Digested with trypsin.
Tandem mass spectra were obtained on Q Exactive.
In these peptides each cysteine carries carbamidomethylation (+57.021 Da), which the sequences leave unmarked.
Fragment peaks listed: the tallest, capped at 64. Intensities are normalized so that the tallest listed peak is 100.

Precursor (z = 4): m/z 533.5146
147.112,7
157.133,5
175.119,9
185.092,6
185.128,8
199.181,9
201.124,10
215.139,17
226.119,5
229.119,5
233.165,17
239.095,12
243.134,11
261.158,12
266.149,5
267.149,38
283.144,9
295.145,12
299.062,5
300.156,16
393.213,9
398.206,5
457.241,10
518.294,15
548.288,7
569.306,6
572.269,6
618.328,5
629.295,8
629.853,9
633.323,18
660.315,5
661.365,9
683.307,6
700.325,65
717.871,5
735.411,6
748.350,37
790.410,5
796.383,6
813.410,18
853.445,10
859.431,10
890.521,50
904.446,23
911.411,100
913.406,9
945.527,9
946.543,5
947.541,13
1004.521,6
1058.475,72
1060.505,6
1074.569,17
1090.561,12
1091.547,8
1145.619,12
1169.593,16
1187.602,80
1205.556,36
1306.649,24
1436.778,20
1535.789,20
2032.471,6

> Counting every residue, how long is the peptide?
18 residues long.

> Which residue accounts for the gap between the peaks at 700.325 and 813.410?
A residue mass of 113.084, that of leucine or isoleucine (L/I), matches the observed gap of 113.085.

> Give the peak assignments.
| m/z | ion |
|---|---|
| 147.112 | y1 +K |
| 518.294 | y4 +NKE |
| 633.323 | y5 +D |
| 748.350 | y6 +D |
| 911.411 | y7 +Y |
| 1058.475 | y8 +F |
| 1205.556 | y9 +F |
| 457.241 | b5 |
| 700.325 | b7 +QD |
| 813.410 | b8 +L |
| 683.307 | b7-NH3 |
| 796.383 | b8-NH3 |
| 398.206 | b8-H2O++ |

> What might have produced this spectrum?
1. AGKAEQDLLFFYDDNKEK (prob. 99%)
Probably mixed in: IEGIPSVNELYHTK, 3+, precursor 533.95. Ions: b2 243.134, b3 300.156, y5 661.365, y6 790.410, y7 904.446, y10 1187.602